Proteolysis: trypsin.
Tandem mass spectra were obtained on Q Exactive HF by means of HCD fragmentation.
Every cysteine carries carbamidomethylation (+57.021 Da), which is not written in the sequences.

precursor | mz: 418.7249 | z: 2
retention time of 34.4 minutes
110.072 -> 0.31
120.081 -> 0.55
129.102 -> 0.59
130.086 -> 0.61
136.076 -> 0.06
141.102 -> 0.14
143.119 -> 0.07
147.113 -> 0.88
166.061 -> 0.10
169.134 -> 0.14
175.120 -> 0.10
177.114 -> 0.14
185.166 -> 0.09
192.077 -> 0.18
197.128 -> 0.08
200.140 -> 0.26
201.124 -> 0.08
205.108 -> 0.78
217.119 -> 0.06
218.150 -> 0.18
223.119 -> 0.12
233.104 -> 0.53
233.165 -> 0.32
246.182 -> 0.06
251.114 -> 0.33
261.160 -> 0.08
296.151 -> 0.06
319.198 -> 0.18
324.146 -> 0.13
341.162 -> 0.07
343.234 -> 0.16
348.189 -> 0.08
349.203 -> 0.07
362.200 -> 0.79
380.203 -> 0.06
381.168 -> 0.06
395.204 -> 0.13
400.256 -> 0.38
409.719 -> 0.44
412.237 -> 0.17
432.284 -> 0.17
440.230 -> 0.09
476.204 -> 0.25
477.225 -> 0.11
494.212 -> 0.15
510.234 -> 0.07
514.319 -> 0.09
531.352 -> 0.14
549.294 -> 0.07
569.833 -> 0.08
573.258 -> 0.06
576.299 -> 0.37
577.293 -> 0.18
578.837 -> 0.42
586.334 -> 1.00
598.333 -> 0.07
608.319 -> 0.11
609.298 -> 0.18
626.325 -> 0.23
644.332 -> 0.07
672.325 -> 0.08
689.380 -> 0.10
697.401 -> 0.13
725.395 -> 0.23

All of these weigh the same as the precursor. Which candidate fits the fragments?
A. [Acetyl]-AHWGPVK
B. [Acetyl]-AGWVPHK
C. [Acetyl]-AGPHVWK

Final answer: A, [Acetyl]-AHWGPVK.

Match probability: 0.90
Peak assignments: y5 586.334; y1 147.113; y6++ 362.200; y1-NH3 130.086; y1-H2O 129.102; b2-H2O 233.104; p-H2O++ 409.719; y4 400.256; b2 251.114; imm(H) 110.072; b4-H2O 476.204; y3 343.234; b4 494.212; PV-CO internal 169.134; HW internal 324.146; a2 223.119; WGPV internal 440.230; b6-H2O 672.325; PV internal 197.128; WGP internal 341.162; b5-H2O 573.258; HWG internal 381.168; HW-CO internal 296.151; y2 246.182